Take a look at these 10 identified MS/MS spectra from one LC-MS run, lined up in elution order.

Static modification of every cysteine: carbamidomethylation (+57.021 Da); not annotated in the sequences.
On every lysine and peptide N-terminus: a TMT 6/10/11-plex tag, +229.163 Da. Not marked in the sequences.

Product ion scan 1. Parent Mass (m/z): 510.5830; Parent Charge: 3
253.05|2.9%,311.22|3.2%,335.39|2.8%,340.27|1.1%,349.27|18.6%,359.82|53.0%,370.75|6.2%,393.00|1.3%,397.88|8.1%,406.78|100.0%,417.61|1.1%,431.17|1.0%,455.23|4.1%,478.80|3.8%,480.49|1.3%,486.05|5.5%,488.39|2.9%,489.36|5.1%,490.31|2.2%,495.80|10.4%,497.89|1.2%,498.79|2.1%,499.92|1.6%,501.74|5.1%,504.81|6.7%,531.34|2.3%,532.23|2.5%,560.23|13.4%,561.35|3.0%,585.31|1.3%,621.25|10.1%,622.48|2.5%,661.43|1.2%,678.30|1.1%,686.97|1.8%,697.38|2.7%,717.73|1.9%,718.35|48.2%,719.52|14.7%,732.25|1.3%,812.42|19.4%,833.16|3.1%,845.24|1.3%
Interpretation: NSEHDPPYWR
Match confidence: confident, 99%
Precursor mass error: +0.6 ppm; Protein match: Mannosyl-oligosaccharide glucosidase (MOGS, Q13724)
Peak identities:
406.78  b5 2+
359.82  y5 2+
718.35  y5
812.42  b5
349.27  b4 2+
719.52  y5 13C
560.23  b3
621.25  y4
397.88  b5-H2O 2+
455.23  b6 2+
311.22  y4 2+
561.35  b3 13C
697.38  b4
532.23  a3

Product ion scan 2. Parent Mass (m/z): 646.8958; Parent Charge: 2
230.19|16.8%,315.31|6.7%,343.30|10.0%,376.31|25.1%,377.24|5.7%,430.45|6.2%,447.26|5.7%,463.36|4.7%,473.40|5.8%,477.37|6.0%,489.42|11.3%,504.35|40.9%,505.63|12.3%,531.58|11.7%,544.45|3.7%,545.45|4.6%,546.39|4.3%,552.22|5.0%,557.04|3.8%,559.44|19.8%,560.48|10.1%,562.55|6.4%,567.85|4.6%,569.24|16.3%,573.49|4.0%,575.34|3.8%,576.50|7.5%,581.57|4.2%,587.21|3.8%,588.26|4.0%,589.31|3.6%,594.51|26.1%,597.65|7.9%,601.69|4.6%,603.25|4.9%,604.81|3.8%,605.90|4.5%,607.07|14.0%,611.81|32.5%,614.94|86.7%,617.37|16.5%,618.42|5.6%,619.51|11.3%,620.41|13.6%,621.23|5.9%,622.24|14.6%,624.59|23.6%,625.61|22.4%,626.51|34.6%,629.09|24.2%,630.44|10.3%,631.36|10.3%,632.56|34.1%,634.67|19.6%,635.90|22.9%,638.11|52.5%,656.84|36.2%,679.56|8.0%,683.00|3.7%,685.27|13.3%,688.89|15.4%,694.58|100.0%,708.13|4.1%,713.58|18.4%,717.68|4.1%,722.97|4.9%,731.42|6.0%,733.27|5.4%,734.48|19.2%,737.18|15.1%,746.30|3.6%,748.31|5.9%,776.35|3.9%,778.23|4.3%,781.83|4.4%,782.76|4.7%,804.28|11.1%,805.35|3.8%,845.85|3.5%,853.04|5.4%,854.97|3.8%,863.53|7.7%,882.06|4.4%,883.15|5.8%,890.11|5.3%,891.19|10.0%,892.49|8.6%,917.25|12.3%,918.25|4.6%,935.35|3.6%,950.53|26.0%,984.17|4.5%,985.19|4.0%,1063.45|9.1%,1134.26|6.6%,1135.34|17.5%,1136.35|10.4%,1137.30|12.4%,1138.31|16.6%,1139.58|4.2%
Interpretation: LSESSALK
Match confidence: confident, 99%
Precursor mass error: +1.3 ppm; Protein match: ATPase WRNIP1 (WRNIP1, Q96S55)
Peak identities:
638.11  precursor-H2O 2+
950.53  y7
376.31  y1
559.44  b3
734.48  y5
489.42  y2
804.28  b6
630.44  y4-NH3
343.30  b1
863.53  y6
430.45  b2
377.24  y1 13C
733.27  b5
805.35  b6 13C

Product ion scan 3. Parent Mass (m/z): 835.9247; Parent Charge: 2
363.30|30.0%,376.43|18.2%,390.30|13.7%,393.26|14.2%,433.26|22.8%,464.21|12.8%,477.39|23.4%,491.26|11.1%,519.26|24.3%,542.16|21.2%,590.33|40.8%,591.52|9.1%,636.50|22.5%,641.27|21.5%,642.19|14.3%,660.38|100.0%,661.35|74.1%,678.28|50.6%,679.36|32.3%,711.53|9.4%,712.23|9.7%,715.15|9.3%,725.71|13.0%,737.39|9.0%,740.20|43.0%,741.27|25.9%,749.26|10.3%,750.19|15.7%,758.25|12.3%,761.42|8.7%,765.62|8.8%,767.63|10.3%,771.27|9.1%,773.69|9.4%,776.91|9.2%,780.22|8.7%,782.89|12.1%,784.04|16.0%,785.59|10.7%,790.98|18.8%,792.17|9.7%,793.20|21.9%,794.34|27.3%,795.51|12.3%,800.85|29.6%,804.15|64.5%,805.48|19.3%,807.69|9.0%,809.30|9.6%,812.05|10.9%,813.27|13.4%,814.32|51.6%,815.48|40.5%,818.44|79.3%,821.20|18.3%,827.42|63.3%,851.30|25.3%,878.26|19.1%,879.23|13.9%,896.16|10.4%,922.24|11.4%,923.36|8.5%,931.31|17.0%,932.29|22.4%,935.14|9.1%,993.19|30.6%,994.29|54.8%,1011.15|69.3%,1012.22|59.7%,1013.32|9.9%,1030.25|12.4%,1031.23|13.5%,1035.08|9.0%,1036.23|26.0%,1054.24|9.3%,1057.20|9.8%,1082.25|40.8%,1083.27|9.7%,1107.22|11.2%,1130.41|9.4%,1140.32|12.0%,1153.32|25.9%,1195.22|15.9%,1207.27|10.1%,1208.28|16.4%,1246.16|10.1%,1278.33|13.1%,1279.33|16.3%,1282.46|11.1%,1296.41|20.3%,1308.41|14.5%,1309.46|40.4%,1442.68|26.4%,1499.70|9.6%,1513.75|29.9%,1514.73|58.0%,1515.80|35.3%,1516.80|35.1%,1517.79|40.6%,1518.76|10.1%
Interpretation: YATALEDTVDTSR
Match confidence: confident, 98%
Precursor mass error: -0.8 ppm; Protein match: Protein ABHD15 (ABHD15, Q6UXT9)
Peak identities:
678.28  y6
363.30  y3
636.50  b4
793.20  y7
878.26  b6
1308.41  b10
393.26  b1
464.21  b2
922.24  y8
749.26  b5
923.36  y8 13C

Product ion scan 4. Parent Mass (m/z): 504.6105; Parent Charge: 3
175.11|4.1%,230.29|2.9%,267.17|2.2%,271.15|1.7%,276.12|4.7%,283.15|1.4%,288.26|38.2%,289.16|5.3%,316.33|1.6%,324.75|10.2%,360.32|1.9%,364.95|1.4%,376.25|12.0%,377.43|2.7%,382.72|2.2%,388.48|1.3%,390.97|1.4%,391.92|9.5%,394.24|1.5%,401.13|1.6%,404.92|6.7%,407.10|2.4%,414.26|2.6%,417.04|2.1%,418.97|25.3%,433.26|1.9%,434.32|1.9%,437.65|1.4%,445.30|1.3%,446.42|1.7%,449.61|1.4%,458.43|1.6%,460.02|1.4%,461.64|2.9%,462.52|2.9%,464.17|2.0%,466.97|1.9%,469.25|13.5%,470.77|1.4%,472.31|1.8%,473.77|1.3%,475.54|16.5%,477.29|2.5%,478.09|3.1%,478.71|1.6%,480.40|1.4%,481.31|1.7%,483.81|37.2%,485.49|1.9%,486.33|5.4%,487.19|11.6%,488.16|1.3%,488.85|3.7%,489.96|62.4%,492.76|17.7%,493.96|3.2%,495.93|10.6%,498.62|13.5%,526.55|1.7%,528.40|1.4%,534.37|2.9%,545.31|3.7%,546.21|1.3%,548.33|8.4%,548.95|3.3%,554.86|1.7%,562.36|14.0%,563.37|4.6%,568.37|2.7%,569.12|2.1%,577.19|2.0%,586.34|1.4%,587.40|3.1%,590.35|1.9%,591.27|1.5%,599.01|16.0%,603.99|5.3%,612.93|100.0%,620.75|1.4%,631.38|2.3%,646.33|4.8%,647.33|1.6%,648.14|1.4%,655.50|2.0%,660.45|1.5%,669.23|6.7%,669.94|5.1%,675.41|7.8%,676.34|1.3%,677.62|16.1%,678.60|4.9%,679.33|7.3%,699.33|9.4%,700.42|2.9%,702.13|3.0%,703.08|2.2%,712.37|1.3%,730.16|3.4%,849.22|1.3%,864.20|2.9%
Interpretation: FRDAFTQELR
Match confidence: confident, 99%
Precursor mass error: +0.1 ppm; Protein match: Protein NCBP2AS2 (NCBP2AS2, Q69YL0)
Peak identities:
612.93  b8 2+
489.96  y8 2+
288.26  y2
483.81  b6 2+
475.54  b6-H2O 2+
498.62  precursor-H2O 3+
324.75  b3 2+
548.33  b7 2+
646.33  y5
175.11  y1
545.31  y4
568.37  y9 2+
631.38  b3-NH3
647.33  y5 13C
546.21  y4 13C

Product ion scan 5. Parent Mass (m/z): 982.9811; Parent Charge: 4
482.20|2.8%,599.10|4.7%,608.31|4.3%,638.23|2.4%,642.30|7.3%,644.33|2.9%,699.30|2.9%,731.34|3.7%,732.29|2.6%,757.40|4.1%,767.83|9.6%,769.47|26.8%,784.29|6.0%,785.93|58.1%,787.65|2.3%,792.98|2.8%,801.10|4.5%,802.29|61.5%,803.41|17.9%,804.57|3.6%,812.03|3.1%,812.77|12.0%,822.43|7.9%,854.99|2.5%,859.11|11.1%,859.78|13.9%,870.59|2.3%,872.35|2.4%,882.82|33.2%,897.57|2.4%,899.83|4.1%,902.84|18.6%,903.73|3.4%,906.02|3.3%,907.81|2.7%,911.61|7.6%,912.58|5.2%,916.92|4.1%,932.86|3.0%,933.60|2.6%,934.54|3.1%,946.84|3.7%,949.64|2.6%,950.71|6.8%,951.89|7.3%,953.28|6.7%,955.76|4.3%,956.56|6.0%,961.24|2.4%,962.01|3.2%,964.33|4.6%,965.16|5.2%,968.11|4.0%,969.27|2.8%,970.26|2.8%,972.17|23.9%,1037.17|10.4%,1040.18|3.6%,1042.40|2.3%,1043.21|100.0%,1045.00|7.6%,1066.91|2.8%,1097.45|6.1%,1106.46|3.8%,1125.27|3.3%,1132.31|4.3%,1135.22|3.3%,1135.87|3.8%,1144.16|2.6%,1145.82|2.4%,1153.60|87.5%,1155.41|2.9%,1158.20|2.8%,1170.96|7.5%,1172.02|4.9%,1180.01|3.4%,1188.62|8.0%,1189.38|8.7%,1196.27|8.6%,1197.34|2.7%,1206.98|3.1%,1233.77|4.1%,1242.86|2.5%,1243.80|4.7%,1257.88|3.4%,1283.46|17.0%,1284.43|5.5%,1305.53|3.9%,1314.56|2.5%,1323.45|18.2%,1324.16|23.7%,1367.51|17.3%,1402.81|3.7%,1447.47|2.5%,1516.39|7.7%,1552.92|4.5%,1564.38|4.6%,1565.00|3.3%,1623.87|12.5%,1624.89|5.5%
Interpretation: AGQGTSAPPEASPTAAPESSTSFPPAPTSGMSHPPPAAR
Match confidence: probable, 90%
Precursor mass error: +1.3 ppm; Protein match: UV excision repair protein RAD23 homolog A (RAD23A, P54725)
Peak identities:
1043.21  y32 3+
1153.60  y23 2+
802.29  b7
785.93  y16 2+
882.82  y27 3+
769.47  y23 3+
902.84  y18 2+
1323.45  y27 2+
803.41  b7 13C
1367.51  y28 2+
1283.46  b12
859.78  y17 2+
1623.87  b16
1037.17  y32-H2O 3+
1189.38  y24 2+
1196.27  b11
784.29  b7-H2O
1284.43  b12 13C
1624.89  b16 13C
608.31  y6
1305.53  y13
731.34  b6
644.33  b5
1197.34  b11 13C

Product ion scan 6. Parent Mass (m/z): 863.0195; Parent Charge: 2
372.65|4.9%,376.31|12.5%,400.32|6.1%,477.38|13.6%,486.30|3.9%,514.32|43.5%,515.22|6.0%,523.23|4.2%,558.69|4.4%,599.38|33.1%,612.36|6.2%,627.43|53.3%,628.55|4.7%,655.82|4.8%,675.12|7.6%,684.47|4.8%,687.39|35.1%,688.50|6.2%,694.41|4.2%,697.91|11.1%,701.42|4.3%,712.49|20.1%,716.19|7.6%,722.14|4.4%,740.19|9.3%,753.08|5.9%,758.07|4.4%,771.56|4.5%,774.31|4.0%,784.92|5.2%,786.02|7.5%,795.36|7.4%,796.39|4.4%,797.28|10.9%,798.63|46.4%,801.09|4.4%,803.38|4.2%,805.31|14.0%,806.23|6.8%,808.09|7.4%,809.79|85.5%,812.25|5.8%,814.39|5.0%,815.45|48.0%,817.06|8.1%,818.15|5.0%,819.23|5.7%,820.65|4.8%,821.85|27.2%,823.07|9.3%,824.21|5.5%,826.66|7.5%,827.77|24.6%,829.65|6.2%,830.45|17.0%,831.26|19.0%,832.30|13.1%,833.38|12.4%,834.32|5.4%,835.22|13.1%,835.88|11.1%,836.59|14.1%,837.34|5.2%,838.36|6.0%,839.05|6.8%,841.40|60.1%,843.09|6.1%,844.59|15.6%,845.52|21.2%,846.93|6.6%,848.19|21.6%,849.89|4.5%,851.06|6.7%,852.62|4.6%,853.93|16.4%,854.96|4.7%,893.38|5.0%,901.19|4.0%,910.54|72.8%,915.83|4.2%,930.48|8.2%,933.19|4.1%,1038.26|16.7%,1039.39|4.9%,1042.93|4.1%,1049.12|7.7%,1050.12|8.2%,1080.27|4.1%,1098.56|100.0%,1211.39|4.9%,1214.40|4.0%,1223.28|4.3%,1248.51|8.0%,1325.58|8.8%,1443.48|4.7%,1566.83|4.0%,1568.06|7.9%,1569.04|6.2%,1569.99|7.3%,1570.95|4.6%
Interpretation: GINIPADQPITK
Match confidence: confident, 99%
Precursor mass error: +0.4 ppm; Protein match: Serine-protein kinase ATM (ATM, Q13315)
Peak identities:
1098.56  y8
910.54  b7
627.43  b4
815.45  y5
514.32  b3
687.39  y4
599.38  a4
853.93  precursor-H2O 2+
477.38  y2
376.31  y1
930.48  y6
688.50  y4 13C
400.32  b2
515.22  b3 13C
893.38  b7-NH3
628.55  b4 13C
486.30  a3

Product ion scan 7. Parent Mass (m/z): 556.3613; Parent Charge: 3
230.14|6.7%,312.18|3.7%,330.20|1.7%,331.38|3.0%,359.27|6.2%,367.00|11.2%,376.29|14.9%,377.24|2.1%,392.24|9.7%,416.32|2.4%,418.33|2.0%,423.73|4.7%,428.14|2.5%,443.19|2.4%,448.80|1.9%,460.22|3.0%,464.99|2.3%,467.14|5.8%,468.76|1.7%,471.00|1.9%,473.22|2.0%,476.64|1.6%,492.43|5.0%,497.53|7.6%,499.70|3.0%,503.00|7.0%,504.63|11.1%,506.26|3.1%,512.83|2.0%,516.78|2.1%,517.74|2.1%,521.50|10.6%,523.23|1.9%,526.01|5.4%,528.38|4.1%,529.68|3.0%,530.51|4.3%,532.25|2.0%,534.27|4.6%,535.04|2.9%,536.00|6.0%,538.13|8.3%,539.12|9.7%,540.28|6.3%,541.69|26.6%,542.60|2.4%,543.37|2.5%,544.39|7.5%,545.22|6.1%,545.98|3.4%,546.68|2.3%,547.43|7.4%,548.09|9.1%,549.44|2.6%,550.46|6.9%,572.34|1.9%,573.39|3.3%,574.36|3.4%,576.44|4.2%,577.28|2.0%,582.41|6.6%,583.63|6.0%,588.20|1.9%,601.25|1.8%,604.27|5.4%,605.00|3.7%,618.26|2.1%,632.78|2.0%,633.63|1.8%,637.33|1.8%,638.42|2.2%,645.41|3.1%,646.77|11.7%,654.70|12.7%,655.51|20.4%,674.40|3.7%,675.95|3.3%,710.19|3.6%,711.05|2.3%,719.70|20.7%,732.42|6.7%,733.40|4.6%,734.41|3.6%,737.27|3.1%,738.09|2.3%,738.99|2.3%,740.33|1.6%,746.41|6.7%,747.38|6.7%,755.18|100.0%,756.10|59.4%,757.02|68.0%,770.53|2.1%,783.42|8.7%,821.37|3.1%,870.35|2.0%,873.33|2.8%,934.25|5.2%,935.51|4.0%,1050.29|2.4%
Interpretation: ETLTFLKK
Match confidence: probable, 90%
Precursor mass error: -1.0 ppm; Protein match: Protein ELYS (AHCTF1, Q8WYP5)
Peak identities:
376.29  y1
654.70  y7 2+
646.77  b7 2+ or y7-NH3 2+
539.12  y5-H2O 2+
548.09  y5 2+
674.40  b4
573.39  b3
821.37  b5
460.22  b2
377.24  y1 13C

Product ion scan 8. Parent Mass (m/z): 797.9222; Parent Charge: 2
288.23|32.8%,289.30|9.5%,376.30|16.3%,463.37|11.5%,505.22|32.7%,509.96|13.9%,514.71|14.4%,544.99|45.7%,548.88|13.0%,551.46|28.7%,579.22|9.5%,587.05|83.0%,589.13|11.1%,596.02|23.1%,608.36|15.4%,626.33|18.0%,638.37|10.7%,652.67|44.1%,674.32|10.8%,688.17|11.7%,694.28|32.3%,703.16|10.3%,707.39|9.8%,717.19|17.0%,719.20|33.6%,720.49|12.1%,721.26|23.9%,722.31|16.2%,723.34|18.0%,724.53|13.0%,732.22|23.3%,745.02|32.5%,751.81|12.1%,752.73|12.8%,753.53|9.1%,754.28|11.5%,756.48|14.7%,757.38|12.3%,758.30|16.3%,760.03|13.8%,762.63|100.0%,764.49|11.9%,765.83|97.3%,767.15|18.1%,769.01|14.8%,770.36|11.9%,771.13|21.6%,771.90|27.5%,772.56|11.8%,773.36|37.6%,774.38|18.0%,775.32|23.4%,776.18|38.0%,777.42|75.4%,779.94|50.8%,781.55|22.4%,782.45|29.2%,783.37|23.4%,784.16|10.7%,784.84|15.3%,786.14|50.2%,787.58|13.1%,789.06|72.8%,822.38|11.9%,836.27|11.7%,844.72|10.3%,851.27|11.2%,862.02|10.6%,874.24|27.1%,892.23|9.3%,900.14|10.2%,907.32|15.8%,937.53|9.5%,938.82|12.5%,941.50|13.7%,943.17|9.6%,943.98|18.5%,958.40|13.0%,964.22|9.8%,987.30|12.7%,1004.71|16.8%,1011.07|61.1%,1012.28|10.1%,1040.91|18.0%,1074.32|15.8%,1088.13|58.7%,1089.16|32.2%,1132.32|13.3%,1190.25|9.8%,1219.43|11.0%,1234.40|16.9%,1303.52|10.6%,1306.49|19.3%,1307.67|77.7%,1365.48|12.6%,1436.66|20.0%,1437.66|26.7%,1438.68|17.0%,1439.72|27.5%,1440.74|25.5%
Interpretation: MCSLTFYSK
Match confidence: probable, 90%
Precursor mass error: -0.1 ppm; Protein match: Zinc finger protein 384 (ZNF384, Q8TF68)
Peak identities:
789.06  precursor-H2O 2+
773.36  y4
721.26  b4
626.33  y3
774.38  y4 13C
376.30  y1
608.36  b3
822.38  b5
463.37  y2
1219.43  b8

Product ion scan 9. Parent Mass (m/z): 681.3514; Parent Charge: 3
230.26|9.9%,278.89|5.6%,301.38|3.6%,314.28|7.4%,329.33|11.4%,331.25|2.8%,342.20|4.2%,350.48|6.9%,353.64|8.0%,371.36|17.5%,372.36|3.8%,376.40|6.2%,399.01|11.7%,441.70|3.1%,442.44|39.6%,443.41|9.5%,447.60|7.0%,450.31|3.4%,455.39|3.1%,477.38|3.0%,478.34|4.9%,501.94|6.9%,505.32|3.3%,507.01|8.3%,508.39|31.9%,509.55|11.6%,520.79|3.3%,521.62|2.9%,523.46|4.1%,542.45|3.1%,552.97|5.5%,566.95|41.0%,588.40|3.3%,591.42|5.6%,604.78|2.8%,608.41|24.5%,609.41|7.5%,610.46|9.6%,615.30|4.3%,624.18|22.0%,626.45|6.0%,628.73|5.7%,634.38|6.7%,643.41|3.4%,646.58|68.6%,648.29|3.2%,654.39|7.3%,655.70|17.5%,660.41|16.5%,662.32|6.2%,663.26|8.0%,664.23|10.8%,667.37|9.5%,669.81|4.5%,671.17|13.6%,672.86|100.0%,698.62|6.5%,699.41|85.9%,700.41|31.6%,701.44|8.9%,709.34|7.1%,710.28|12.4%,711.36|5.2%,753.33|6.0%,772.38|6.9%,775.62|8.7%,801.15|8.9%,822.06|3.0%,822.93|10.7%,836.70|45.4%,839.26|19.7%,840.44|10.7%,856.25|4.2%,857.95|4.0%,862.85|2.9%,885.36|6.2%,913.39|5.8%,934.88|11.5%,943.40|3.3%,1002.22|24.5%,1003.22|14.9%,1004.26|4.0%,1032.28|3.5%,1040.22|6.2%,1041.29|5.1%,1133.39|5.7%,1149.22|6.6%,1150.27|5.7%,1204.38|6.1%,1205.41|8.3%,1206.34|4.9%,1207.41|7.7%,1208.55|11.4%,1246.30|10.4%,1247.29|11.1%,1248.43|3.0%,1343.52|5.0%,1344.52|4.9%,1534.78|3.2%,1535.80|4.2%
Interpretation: VIPCPPFYESDHPVR
Match confidence: confident, 99%
Precursor mass error: +1.4 ppm; Protein match: Nuclear pore complex protein Nup214 (NUP214, P35658)
Peak identities:
699.41  b4
836.70  b12 2+
442.44  b2
508.39  y4
700.41  b4 13C
624.18  y10 2+
839.26  y7
371.36  y3
710.28  y6 or b10 2+
399.01  b5 2+
509.55  y4 13C
934.88  b14 2+
329.33  b1
840.44  y7 13C
443.41  b2 13C
801.15  y13 2+
372.36  y3 13C
301.38  a1
520.79  b7 2+
1534.78  b11

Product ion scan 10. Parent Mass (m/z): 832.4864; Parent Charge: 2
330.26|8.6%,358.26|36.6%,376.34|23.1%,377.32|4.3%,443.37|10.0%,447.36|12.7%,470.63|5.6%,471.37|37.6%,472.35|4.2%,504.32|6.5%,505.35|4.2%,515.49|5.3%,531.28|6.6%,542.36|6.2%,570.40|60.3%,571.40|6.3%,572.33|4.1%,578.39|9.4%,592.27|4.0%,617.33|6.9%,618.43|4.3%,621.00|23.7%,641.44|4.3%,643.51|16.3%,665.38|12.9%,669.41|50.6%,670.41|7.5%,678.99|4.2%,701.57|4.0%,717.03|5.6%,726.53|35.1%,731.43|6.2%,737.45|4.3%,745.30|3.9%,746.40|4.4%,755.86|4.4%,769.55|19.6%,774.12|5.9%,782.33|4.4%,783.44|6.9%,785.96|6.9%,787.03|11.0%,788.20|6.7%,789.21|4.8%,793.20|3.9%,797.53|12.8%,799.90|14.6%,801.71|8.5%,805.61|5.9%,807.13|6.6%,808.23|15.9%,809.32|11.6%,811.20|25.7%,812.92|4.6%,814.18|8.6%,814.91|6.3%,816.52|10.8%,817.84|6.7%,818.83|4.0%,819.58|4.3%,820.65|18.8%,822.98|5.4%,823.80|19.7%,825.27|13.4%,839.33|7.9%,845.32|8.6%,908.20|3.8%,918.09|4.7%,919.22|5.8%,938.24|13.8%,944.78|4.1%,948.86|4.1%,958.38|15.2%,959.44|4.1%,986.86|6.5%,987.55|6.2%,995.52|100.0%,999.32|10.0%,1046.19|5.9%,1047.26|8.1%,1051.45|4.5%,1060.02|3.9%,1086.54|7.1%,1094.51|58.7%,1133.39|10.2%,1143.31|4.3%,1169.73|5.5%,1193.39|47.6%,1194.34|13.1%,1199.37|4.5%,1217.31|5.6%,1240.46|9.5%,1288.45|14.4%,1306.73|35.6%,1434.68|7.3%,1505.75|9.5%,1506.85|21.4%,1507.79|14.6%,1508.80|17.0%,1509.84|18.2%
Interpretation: QIVVGICSMAK
Match confidence: confident, 99%
Precursor mass error: +1.0 ppm; Protein match: Inositol hexakisphosphate and diphosphoinositol-pentakisphosphate kinase 2 (PPIP5K2, O43314)
Peak identities:
995.52  y7
570.40  b3
1094.51  y8
669.41  b4
1193.39  y9
471.37  b2
358.26  b1
1306.73  y10
726.53  b5
376.34  y1
823.80  precursor-H2O 2+
938.24  y6
825.27  y5
1194.34  y9 13C
665.38  y4
447.36  y2
443.37  a2
578.39  y3
330.26  a1
670.41  b4 13C
1086.54  b8
571.40  b3 13C
542.36  a3
641.44  a4
377.32  y1 13C
472.35  b2 13C

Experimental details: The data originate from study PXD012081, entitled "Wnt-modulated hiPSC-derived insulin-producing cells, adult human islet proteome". Origin (species): Homo sapiens. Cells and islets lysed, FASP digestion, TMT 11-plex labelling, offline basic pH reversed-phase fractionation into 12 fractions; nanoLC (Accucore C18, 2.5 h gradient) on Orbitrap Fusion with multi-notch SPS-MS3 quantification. The sample: run type: fraction series; material: hiPSC-derived pancreatic endocrine cells and adult pancreatic islets (mixed in TMT pool); extract: basic pH reversed-phase peptide fraction. Enzyme used for proteolysis: trypsin. Fragmentation by CID; spectra measured on Orbitrap Fusion. MS2 resolution: low (0.5 m/z tolerance).